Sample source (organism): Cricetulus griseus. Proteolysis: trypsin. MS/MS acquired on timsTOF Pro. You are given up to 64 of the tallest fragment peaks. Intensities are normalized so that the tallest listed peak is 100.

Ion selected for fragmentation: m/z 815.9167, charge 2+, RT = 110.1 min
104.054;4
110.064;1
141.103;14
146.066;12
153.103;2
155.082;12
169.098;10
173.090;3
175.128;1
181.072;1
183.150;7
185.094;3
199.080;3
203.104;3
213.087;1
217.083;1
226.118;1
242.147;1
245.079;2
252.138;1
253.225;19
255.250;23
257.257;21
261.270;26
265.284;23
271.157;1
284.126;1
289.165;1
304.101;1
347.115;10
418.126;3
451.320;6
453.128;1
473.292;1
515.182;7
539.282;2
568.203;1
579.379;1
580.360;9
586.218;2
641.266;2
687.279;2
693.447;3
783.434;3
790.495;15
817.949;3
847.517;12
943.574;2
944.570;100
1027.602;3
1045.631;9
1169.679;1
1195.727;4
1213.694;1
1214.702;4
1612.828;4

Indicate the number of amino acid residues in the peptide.
12 amino acid residues.

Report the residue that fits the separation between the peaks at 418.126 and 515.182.
They sit 97.056 apart, and that matches proline (P) (residue mass 97.053).

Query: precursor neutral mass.
1629.819 Da, found by subtracting 1.00728 from the m/z and multiplying the difference by 2.

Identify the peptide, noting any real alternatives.
[+42.0106]-MEDPATPGPLEK[+304.2071] (99%)

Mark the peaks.
944.570 = y6 | 790.495 = y4 | 141.103 = int. PA-CO | 146.066 = a1 | 155.082 = int. PG | 847.517 = y5 | 169.098 = int. PA | 580.360 = y2 | 1045.631 = y7 | 515.182 = b4 | 451.320 = y1 | 104.054 = Imm-M | 693.447 = y3 | 173.090 = int. AT | 1027.602 = y7-H2O | 418.126 = b3 | 586.218 = b5 | 284.126 = int. DPA | 568.203 = b5-H2O | 213.087 = int. DP | 1213.694 = y9